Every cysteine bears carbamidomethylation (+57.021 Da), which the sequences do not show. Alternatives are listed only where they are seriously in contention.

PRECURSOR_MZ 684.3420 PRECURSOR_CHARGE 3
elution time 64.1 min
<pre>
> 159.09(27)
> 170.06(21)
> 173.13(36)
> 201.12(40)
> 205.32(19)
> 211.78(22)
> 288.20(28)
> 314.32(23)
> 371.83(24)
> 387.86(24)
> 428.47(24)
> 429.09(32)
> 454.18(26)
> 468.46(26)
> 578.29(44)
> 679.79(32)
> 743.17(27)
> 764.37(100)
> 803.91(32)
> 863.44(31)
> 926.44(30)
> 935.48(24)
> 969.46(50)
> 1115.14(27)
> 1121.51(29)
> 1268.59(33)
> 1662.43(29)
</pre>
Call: LSDEPKLFEEVWSWGTK
Estimated confidence: 99%
Mods: none
Monoisotopic mass: 2050.0048 Da
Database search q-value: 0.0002
Protein match: Probable malate:quinone oxidoreductase (mqo, A0QVL2)
Protein positions: 474-490
Observed mass: 2050.004 Da
Order not fixed by the main ion series: D3-E4, P5-L7, S13-K17
Marked peaks: 764.37 -> y6, 969.46 -> y16++, 578.29 -> y5, 201.12 -> b2, 173.13 -> a2, 1268.59 -> y10, 803.91 -> y13++, 863.44 -> y7, 1121.51 -> y9, 159.09 -> imm. W

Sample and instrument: The sample was obtained from Mycolicibacterium smegmatis. Recorded for this sample: material: cells; genotype: wild type (untagged); time: stationary phase (24 h); medium: Middlebrook 7H9 with 0.2% glycerol and 0.05% Tween 80; extract: anti-FLAG immunoprecipitation eluate. Enzymatic digestion was performed using trypsin. Measured on Orbitrap Fusion Lumos (HCD).